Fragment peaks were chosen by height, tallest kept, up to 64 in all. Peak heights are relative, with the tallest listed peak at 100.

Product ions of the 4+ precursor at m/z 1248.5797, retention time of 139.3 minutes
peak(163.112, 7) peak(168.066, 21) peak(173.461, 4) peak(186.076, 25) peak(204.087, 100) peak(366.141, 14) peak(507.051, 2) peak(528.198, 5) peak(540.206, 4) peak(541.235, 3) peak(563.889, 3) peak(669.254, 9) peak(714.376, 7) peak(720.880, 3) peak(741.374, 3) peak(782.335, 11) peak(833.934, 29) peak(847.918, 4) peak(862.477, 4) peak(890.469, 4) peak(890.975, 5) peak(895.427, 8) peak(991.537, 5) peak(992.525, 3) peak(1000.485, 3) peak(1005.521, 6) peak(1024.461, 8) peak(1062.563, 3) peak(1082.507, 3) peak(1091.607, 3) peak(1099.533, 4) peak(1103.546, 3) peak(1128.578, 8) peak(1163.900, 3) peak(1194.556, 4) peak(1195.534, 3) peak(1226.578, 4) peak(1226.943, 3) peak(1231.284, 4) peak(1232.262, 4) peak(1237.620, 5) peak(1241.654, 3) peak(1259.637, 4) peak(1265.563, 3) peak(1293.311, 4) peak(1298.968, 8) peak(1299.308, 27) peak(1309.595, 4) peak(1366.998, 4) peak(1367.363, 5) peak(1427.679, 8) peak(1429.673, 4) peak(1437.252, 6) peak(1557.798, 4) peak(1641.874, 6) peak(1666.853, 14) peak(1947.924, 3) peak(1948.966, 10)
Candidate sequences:
- ADTHDEILEGLNFN[+1298.4760]LTEIPEAQIHEGFQELLR isolated at M+1 [90%]
Modified residues: an N-glycan of composition HexNAc4Hex3 on N14 | Formula: C213H333N47O90 | Monoisotopic mass: 4989.2925 Da | Share of listed intensity explained: 71% | Bonds covered: 15 of 31 | From protein: Alpha-1-antitrypsin (SERPINA1, P01009) | Protein positions: 94-125 | Order not shown by the fragments: A1-D5, N12-L15, T16-E17, P19-E20, A21-Q22, G26-R32
Peaks accounted for:
ox HexNAc-2H2O	168.066
ox HexNAc-H2O	186.076
ox HexNAc	204.087
ox HexHexNAc	366.141
ox Hex2HexNAc	528.198
b5	540.206
b10(2+)	541.235
b6	669.254
y12(2+)	720.880
b7	782.335
y14(2+)	833.934
y7	862.477
y15(2+)	890.469
y15(2+) 13C	890.975
b8	895.427
y8	991.537
y17(2+)	1005.521
b9	1024.461
y9	1128.578
b11	1194.556
Y0(3+)	1231.284
y10	1241.654
Y1(3+)	1298.968
Y1(3+) 13C	1299.308
y14	1666.853
Y1(2+)	1947.924

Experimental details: The origin of the sample is Homo sapiens. The sample: strain: Huh7.5; material: hepatoma cells; treatment: transfected with eYFP-ATZ; extract: GFP-Trap pull-down of eYFP-ATZ. The peptides come from proteins digested with trypsin. The peptide ions were fragmented by HCD.